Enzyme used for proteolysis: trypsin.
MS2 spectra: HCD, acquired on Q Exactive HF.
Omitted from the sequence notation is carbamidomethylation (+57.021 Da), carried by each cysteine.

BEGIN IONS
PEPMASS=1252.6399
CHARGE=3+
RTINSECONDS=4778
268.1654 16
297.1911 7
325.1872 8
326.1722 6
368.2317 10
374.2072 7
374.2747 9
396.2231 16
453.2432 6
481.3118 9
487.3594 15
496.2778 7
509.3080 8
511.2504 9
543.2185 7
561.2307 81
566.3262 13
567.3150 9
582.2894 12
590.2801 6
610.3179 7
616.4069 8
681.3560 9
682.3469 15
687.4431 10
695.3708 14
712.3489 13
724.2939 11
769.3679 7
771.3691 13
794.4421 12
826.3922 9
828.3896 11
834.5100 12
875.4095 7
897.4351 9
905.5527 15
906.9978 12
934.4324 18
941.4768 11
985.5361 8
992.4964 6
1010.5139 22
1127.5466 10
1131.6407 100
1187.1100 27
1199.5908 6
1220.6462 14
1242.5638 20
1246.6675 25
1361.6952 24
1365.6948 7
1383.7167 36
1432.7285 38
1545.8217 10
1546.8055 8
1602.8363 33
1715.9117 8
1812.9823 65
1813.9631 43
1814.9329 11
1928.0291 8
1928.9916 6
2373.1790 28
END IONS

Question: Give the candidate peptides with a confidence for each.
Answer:
#1 VAGGPLGEITDPLYPGGSFDPLGLADDPEAFAELKVK | very strong

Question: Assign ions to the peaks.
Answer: 268.1654: internal GPL | 325.1872: internal GGPL | 326.1722: internal DPL | 374.2072: internal PLY | 374.2747: y3 | 487.3594: y4 | 561.2307: internal PGGSFD | 566.3262: y10++ | 567.3150: internal PLGLAD | 616.4069: y5 | 681.3560: b8 | 687.4431: y6 | 794.4421: b9 | 834.5100: y7 | 905.5527: y8 | 906.9978: y17++ | 992.4964: b11-H2O | 1010.5139: b11 | 1131.6407: y10 | 1187.1100: y23++ | 1220.6462: b13 | 1246.6675: y11 | 1361.6952: y12 | 1365.6948: b14-H2O | 1383.7167: b14 | 1432.7285: y13 | 1545.8217: y14 | 1602.8363: y15 | 1715.9117: y16 | 1812.9823: y17 | 1928.0291: y18 | 2373.1790: y23

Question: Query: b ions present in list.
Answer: b8, b9, b11, b13 and b14.

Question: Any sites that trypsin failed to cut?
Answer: 1 missed, following K35.